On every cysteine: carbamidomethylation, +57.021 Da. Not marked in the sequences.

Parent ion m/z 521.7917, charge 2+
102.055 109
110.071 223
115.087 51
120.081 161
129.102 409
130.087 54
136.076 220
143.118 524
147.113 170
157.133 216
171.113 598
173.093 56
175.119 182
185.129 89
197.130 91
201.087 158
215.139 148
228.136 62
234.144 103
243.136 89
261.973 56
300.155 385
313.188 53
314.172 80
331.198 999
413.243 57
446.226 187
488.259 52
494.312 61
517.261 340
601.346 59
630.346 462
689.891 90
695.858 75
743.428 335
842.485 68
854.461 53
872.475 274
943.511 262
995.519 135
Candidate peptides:
  VAEIIADPSK, probability 99%
Modifications: none | Monoisotopic mass: 1041.5706 Da | Intensity explained: 80% | Cleavages seen: 9 of 9 | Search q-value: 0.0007 | Residues the ladder does not order: none
Fragment annotation: {"102.055": "E immonium", "129.102": "y1-H2O+", "130.087": "y1-NH3+", "143.118": "a2+", "147.113": "y1+", "157.133": "int. IA-CO", "171.113": "b2+", "173.093": "int. AE-CO", "185.129": "int. IA", "201.087": "int. AE", "215.139": "int. EI-CO", "234.144": "y2+", "243.136": "int. EI", "300.155": "b3+", "313.188": "y3-H2O+", "314.172": "y3-NH3+", "331.198": "y3+", "413.243": "b4+", "446.226": "y4+", "517.261": "y5+", "630.346": "y6+", "743.428": "y7+", "854.461": "y8-H2O+", "872.475": "y8+", "943.511": "y9+"}

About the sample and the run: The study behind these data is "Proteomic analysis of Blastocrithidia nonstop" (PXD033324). Cell pellets lysed in SDT buffer, FASP digestion with trypsin; nanoLC on C18 (100 min gradient) coupled to an Orbitrap Elite, data-dependent top 10 HCD MS/MS. Sample conditions: organism: Blastocrithidia nonstop; strain: p57; material: cells; extract: tryptic peptides (FASP). Cleaved with trypsin. Instrument used: LTQ Orbitrap Elite. Fragmentation used: HCD.